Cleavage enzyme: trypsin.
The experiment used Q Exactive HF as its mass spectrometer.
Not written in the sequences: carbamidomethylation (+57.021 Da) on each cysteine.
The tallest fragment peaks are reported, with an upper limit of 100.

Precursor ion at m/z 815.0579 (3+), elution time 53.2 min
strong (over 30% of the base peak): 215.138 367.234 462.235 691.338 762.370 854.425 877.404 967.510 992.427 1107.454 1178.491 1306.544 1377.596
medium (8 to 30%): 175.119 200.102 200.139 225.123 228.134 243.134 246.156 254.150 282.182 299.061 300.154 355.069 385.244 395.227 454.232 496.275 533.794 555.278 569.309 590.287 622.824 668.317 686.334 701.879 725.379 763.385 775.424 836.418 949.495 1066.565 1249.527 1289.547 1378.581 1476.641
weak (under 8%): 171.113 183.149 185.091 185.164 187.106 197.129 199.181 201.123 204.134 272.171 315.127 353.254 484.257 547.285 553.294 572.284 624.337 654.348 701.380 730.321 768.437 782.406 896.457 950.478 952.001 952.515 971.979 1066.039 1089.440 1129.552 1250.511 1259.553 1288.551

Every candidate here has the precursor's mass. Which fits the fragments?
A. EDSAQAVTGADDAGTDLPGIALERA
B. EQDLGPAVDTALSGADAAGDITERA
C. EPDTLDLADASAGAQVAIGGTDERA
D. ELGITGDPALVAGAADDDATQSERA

ELGITGDPALVAGAADDDATQSERA, choice D. Looking at matched b and y ions, we get 2 for A, 1 for B, 2 for C and 19 for D.

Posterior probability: 99%
Fragment annotation: [(171.113, "LG internal"), (200.102, "AGA internal"), (215.138, "a2"), (225.123, "b2-H2O"), (228.134, "VAG internal"), (243.134, "b2"), (246.156, "y2"), (282.182, "PAL internal"), (300.154, "b3"), (315.127, "GAAD internal"), (385.244, "LGIT internal"), (395.227, "b4-H2O"), (462.235, "y4"), (496.275, "b5-H2O"), (553.294, "b6-H2O"), (572.284, "y5-H2O"), (590.287, "y5"), (668.317, "b7-H2O"), (686.334, "b7"), (691.338, "y6"), (730.321, "y15-NH3^2"), (762.370, "y7"), (836.418, "b9-H2O"), (854.425, "b9"), (877.404, "y8"), (949.495, "b10-H2O"), (967.510, "b10"), (992.427, "y9"), (1066.565, "b11"), (1089.440, "y10-H2O"), (1107.454, "y10"), (1178.491, "y11"), (1249.527, "y12"), (1288.551, "y13-H2O"), (1289.547, "y13-H2O 13C"), (1306.544, "y13"), (1377.596, "y14"), (1476.641, "y15")]